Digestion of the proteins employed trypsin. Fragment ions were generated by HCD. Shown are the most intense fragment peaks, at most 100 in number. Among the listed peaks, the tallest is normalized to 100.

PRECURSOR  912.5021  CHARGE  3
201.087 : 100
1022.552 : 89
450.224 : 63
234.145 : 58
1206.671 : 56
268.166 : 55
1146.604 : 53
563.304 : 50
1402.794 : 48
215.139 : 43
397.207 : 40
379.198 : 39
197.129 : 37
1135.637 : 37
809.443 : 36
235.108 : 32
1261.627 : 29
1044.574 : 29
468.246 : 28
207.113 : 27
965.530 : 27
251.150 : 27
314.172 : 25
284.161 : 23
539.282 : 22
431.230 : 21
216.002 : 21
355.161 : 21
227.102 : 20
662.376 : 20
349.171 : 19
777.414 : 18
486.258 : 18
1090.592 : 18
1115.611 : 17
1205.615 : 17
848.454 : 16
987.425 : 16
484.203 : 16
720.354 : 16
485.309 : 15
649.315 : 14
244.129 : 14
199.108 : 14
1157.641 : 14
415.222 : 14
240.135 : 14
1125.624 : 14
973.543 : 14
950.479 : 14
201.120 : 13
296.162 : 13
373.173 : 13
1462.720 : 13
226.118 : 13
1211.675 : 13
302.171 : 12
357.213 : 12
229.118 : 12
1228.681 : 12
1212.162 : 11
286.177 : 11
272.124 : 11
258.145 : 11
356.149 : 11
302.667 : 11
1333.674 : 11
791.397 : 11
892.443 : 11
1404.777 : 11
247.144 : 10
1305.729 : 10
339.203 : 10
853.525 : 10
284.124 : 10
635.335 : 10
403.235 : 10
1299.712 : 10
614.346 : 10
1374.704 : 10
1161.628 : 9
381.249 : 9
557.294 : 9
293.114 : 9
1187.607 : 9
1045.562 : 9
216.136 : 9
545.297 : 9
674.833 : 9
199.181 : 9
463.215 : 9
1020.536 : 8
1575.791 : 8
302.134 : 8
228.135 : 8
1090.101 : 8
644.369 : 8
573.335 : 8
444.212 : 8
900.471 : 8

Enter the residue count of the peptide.
The peptide is 26 residues long.

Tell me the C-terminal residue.
Lysine [K].

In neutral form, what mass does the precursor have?
Result 2734.484 Da; calc: (m/z − 1.00728) × 3.

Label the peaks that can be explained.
{"234.145": "y2 +SK", "349.171": "y3 +D", "450.224": "y4 +T", "563.304": "y5 +L", "662.376": "y6 +V", "809.443": "y7 +F", "965.530": "y9 +GV", "1022.552": "y10 +G", "1135.637": "y11 +L", "1206.671": "y12 +A", "1305.729": "y13 +V", "1402.794": "y14 +P", "1090.101": "y20++", "1125.624": "y21++ +A", "1211.675": "y23++ +TA", "201.087": "b2 +EA", "314.172": "b3 +L", "415.222": "b4 +T", "486.258": "b5 +A", "557.294": "b6 +A", "720.354": "b7 +Y", "1090.592": "b10 +EKL", "1205.615": "b11 +D", "216.136": "y2-H2O", "545.297": "y5-H2O", "644.369": "y6-H2O", "296.162": "b3-H2O", "397.207": "b4-H2O", "468.246": "b5-H2O", "539.282": "b6-H2O", "1187.607": "b11-H2O", "286.177": "a3", "197.129": "PV internal", "207.113": "AY-CO internal", "215.139": "LT internal", "228.135": "LGG internal", "229.118": "LD internal", "235.108": "AY internal", "240.135": "EK-H2O internal", "244.129": "DK internal", "247.144": "VF internal", "258.145": "EK internal", "268.166": "PVA internal", "293.114": "YE internal", "357.213": "KLD internal", "381.249": "PVAL internal", "403.235": "GVFV internal", "485.309": "KLDK internal"}

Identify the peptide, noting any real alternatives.
- EALTAAYEKLDKPVALGGVFVLTDSK (99%)

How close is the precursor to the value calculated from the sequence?
The calculated m/z equals 912.5004; accordingly, the error equals +1.9 ppm.